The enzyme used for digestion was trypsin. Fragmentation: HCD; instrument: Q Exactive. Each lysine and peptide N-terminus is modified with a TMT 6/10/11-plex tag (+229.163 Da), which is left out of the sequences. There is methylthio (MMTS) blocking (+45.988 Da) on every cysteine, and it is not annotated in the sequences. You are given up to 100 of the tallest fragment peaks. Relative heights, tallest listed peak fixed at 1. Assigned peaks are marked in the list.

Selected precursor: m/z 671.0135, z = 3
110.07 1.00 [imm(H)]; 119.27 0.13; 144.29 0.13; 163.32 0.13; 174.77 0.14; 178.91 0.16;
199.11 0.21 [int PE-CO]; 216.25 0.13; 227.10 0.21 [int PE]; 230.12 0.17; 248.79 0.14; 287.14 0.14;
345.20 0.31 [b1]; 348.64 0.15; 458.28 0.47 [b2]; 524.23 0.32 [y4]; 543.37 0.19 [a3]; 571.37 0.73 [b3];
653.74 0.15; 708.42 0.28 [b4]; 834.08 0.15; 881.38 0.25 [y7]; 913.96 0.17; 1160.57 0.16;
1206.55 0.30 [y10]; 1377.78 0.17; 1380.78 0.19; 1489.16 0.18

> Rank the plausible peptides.
DILHPPEVELDVTCR (very high)

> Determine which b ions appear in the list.
b1, b2, b3 and b4.

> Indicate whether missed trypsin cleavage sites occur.
No missed cleavages.